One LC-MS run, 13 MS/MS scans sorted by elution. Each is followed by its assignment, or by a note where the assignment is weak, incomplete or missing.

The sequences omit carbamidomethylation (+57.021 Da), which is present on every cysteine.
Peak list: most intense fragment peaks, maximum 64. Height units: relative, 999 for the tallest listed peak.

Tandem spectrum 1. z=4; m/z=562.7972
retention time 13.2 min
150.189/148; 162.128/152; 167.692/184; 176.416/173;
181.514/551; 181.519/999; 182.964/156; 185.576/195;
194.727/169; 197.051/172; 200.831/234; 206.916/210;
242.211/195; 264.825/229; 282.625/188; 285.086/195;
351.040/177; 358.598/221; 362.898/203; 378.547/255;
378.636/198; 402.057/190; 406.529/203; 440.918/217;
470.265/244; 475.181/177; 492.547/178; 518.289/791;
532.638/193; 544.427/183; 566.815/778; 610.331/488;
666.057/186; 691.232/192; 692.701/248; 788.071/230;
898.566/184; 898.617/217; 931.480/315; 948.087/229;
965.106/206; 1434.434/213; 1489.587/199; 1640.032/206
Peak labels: 518.289 (y10 2+), 566.815 (y11 2+), 610.331 (y12 2+), 692.701 (y20 3+)
Call: TASKPKEESASPPAPSRPPASR [uncertain, 60%]
Precursor neutral mass: 2247.160 Da

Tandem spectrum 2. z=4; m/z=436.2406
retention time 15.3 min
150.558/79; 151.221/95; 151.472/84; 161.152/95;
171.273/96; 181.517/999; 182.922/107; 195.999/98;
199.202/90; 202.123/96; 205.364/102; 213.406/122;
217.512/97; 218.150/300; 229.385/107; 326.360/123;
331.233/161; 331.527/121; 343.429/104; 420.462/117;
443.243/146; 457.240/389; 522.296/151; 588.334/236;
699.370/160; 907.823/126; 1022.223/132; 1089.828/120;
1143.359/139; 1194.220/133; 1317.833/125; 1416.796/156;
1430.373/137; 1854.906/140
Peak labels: 218.150 (y2), 331.233 (y3), 588.334 (y5), 457.240 (b9 2+), 699.370 (y6-NH3)
Call: AKAEQEKGALQEQIAK [probable, 90%]
Protein: WW domain-containing protein (CHLRE_06g278234v5, A0A2K3DP80)
Precursor neutral mass: 1740.933 Da

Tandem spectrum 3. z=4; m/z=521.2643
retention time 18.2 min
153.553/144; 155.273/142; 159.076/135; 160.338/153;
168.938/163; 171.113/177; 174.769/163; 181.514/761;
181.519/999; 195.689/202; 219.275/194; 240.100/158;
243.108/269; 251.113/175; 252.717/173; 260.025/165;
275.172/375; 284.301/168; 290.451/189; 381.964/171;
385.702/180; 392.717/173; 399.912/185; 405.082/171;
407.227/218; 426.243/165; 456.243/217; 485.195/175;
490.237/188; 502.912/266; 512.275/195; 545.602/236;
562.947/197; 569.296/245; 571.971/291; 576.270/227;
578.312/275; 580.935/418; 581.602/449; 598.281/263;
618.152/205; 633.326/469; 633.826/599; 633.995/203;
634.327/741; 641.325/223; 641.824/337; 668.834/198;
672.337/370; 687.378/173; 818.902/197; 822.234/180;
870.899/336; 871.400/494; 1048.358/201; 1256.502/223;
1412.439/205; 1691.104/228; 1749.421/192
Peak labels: nothing assigned
Call: none found
Precursor neutral mass: 2081.028 Da

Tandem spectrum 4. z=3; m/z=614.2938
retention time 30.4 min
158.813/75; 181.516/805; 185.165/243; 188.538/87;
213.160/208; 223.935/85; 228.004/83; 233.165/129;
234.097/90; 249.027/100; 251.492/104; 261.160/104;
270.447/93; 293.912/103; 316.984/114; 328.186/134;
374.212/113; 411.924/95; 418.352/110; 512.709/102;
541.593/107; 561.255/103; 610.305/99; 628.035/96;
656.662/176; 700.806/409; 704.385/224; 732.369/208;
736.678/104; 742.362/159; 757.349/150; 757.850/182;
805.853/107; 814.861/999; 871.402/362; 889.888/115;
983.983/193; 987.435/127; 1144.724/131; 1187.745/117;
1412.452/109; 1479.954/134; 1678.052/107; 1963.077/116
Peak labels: 700.806 (y13 2+), 757.349 (y14 2+), 814.861 (y15 2+), 871.402 (y16 2+), 213.160 (b2), 328.186 (b3), 805.853 (y15-H2O 2+), 185.165 (a2), 757.850 (y14 2+ isotope)
Call: VLDLGCGSGRDCYVAAK [probable, 90%]
Precursor neutral mass: 1839.860 Da

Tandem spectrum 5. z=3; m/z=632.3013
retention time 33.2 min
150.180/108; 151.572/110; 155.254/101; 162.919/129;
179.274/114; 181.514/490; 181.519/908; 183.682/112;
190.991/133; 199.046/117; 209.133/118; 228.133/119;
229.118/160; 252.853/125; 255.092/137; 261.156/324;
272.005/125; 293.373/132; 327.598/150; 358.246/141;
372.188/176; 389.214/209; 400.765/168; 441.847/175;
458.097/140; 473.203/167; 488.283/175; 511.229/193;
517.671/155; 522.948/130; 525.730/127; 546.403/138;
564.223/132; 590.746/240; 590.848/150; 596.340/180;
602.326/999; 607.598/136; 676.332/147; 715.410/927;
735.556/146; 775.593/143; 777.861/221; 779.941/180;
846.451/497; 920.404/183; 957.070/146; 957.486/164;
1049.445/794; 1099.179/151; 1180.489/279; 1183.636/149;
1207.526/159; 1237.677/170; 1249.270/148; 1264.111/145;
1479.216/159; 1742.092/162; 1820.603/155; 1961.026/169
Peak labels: nothing assigned
Call: unknown
Precursor neutral mass: 1893.882 Da

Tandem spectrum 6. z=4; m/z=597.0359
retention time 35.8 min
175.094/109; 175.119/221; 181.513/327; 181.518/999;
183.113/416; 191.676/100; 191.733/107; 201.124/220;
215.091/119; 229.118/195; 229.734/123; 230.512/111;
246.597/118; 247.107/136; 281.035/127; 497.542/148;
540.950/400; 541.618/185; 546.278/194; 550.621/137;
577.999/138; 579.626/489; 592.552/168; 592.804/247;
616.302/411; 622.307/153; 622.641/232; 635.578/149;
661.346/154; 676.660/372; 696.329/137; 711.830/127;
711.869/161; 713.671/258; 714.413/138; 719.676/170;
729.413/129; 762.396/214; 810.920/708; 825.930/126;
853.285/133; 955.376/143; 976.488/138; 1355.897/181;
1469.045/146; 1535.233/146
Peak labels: 175.119 (y1), 661.346 (y11 2+), 711.869 (y12 2+), 762.396 (y13 2+), 810.920 (y14 2+), 540.950 (y14 3+), 622.307 (y16 3+), 676.660 (y17 3+), 719.676 (y18 3+), 229.118 (b2), 201.124 (a2), 622.641 (y16 3+ isotope)
Call: EVEYEDPTTGEKFDRDSLVR [probable, 90%]
Protein: Uncharacterized protein (CHLRE_10g423800v5, A8ICD8)
Precursor neutral mass: 2384.114 Da

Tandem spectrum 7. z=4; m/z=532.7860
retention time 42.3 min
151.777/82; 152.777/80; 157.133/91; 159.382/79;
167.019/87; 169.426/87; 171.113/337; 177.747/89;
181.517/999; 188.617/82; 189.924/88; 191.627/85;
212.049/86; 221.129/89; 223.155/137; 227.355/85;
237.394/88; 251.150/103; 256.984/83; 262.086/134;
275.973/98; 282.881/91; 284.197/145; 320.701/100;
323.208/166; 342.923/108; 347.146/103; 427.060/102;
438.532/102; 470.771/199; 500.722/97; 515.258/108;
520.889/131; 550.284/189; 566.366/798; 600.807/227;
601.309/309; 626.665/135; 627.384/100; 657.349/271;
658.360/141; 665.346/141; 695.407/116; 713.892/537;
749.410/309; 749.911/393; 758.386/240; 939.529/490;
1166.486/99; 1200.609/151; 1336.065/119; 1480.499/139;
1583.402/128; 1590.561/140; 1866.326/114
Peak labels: nothing assigned
Call: no reliable match
Precursor neutral mass: 2127.115 Da
Part of the spectrum fits: VAILTCPFEPPKPK (3+), giving 171.113 (b2), 284.197 (b3), 566.366 (y5), 658.360 (b6), 695.407 (y6), 939.529 (y8), 1200.609 (y10)

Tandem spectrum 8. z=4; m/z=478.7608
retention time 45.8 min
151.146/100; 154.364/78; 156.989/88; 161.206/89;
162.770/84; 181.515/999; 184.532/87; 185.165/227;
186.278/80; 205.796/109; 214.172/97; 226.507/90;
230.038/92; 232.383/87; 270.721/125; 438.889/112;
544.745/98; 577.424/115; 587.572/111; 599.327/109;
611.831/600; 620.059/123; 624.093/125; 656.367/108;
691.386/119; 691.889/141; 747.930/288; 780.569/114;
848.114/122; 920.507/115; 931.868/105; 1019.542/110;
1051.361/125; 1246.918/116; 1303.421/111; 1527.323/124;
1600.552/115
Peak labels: 599.327 (y10 2+), 691.386 (y12 2+), 747.930 (y13 2+), 691.889 (y12 2+ isotope)
Call: AQSMLAIDEHLDKLVTK [uncertain, 60%]
Precursor neutral mass: 1911.014 Da

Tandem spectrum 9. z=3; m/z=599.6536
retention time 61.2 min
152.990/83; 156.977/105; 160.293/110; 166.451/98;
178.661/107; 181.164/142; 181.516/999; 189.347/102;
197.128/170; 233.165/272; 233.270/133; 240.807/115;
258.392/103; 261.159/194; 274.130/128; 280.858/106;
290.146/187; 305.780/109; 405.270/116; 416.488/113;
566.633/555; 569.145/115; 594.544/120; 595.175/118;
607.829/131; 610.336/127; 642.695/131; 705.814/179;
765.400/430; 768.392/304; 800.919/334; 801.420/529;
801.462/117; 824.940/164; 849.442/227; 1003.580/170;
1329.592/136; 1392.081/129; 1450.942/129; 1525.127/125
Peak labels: 290.146 (y2), 607.829 (y11 2+), 765.400 (y14 2+), 800.919 (y15 2+), 849.442 (y16 2+), 566.633 (y16 3+), 197.128 (b2), 801.420 (y15 2+ isotope)
Call: VPASEVAGVVRDLVDDR [probable, 90%]
Protein: Glycine--tRNA ligase (CHLRE_05g233800v5, A0A2K3DRT1)
Precursor neutral mass: 1795.939 Da

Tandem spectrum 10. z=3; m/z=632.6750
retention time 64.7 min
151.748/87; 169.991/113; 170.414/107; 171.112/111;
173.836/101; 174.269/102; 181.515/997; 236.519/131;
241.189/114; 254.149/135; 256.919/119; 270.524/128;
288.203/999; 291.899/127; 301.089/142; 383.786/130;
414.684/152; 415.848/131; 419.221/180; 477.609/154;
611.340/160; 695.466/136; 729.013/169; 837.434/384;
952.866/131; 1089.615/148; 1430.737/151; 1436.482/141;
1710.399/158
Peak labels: nothing assigned
Call: unassigned
Precursor neutral mass: 1895.003 Da

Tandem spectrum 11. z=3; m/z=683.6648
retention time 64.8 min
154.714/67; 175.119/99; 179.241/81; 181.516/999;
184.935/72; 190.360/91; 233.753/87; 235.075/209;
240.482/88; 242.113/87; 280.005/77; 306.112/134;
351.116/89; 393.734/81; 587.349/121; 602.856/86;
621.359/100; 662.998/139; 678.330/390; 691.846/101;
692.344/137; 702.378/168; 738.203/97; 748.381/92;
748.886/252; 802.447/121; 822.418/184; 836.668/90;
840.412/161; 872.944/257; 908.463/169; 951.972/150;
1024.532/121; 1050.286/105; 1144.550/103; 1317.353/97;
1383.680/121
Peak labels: nothing assigned
Call: no confident match
Precursor neutral mass: 2047.973 Da

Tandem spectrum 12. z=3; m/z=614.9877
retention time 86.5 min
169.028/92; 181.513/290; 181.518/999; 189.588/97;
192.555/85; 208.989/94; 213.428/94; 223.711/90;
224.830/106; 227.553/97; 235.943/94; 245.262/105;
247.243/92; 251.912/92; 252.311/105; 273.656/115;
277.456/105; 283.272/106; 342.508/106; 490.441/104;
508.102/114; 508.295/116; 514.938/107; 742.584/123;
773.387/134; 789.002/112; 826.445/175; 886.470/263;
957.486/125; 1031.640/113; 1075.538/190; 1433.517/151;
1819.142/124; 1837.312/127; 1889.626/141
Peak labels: 826.445 (y8), 957.486 (y9), 773.387 (b7), 886.470 (b8)
Call: KGEVLDMLMGYVGGVKF [uncertain, 60%]
Precursor neutral mass: 1841.941 Da

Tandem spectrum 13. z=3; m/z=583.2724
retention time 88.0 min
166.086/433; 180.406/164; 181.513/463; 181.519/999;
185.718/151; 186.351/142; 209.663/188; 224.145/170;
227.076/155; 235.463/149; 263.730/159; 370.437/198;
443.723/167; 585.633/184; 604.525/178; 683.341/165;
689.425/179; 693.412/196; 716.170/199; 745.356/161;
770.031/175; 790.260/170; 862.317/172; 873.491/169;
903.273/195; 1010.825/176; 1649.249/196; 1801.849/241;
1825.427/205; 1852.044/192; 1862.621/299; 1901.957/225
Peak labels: nothing assigned
Call: no reliable match
Precursor neutral mass: 1746.795 Da

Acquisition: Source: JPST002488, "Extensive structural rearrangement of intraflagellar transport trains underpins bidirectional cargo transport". The sample originates from Chlamydomonas reinhardtii. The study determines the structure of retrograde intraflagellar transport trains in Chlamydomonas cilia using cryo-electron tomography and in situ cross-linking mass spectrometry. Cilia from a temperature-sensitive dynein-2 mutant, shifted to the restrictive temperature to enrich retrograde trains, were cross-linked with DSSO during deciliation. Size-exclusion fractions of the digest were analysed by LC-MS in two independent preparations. Experimental condition: strain: CC-4422 (dhc1b-3, mt+); genotype: dhc1b-3 temperature-sensitive dynein-2 heavy chain mutant; material: cilia; treatment: 34 °C for 10 hours, in situ DSSO cross-linking; medium: Tris-acetate-phosphate (TAP); extract: DSSO cross-linked peptides, size exclusion chromatography fraction; fraction: SEC C4. Cleaved with trypsin. Tandem mass spectra were obtained on Orbitrap Eclipse.